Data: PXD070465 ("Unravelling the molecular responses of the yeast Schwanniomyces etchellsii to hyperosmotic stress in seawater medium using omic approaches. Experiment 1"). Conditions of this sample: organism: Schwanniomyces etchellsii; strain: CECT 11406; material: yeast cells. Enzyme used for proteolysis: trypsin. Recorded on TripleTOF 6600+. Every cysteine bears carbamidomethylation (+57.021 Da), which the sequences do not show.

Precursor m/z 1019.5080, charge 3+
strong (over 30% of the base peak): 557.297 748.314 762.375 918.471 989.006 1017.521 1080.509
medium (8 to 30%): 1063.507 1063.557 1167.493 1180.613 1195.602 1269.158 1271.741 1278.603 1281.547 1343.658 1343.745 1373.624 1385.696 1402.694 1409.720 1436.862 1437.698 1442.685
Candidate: KSSLFFQQNPPQPDVYYVGVDVGTGSAR
Match probability: 0.90
Modified residues: none
Molecular formula: C138H206N36O43
Precursor error: -0.6 ppm
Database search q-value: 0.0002
Observed mass: 3055.502 Da
Residues the ladder does not order: K1-N9, P10-Q12, P13-V15, G19-V20, D21-R28
Labelled peaks: 762.375 y8; 918.471 y10; 989.006 y19(2+); 1017.521 y11; 1063.507 b9-NH3; 1180.613 y12; 1343.658 y13; 1385.696 b12-NH3; 1402.694 b12